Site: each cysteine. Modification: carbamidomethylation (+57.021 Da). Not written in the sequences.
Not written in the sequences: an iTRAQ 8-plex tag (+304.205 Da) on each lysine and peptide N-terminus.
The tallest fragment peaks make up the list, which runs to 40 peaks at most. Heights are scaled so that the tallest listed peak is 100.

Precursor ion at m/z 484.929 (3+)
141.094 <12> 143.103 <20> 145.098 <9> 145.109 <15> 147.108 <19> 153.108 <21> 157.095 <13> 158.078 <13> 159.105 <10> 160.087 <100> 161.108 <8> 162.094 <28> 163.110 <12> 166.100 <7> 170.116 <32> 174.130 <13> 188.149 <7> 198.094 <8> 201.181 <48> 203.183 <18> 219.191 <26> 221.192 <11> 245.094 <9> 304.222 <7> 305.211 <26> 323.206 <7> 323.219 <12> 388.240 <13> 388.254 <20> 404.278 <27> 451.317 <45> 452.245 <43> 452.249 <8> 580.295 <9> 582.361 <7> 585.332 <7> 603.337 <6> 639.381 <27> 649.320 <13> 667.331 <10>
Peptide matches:
1) M[+15.9949]QSFGMK (0.99)
Mods: oxidation on M1; Elemental formula: C49[13C]14H105N15[15N]2O17S2; Monoisotopic mass: 1451.7726 Da; Explained intensity: 20%; Backbone bonds with an ion: 6 of 6; Order not fixed by the main ion series: none
Peak assignments: cleaved tag at 305.21; y1 at 451.32; b1 at 452.25; b2 at 580.30; y2 at 582.36; b3-CH4SO at 603.34; y3 at 639.38; b3-H2O at 649.32; b3 at 667.33

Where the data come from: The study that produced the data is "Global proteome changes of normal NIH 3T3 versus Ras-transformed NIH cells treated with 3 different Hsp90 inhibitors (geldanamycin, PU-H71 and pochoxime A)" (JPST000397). Organism(s): Mus musculus. Sample conditions: material: cultured fibroblast cells; time: 24 h treatment; medium: DMEM with 10% fetal bovine serum; mixed in run: normal NIH-3T3 and Ras-transformed NIH-3T3 cells treated with vehicle (DMSO), geldanamycin, PU-H71 or pochoxime A. Protease: trypsin. The instrument used was TripleTOF 5600.